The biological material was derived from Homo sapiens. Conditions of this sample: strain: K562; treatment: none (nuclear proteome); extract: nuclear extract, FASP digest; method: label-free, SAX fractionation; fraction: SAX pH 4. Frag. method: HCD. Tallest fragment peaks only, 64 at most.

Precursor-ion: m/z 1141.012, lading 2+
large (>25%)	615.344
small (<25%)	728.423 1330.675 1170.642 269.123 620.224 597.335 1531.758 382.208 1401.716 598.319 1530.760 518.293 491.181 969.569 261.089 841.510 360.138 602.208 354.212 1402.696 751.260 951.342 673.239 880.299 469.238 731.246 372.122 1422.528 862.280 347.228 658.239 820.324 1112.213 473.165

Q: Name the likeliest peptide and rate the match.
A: METEEMEAC[+57.0215]SNGALIPGNLSK 99%

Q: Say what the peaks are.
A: b2 at 261.089; internal PGN at 269.123; y3 at 347.228; internal ETE at 360.138; internal IPGN at 382.208; internal PGNLS at 469.238; b4-H2O at 473.165; b4 at 491.181; y5 at 518.293; y6-H2O at 597.335; y6-NH3 at 598.319; b5-H2O at 602.208; y6 at 615.344; b5 at 620.224; y7 at 728.423; b6 at 751.260; y8 at 841.510; b7 at 880.299; b8 at 951.342; y10 at 969.569; y12 at 1170.642; y13 at 1330.675; y14 at 1401.716; y15 at 1530.760; y15 isotope at 1531.758

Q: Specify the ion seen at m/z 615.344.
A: That peak, m/z 615.344, is y6: the last 6 residues (PGNLSK), charge 1+.

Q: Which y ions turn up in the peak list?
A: y3, y5, y6, y7, y8, y10, y12, y13, y14 and y15.

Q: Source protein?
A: Kinesin-like protein KIF2C (KIF2C, Q99661), residues 602 to 622.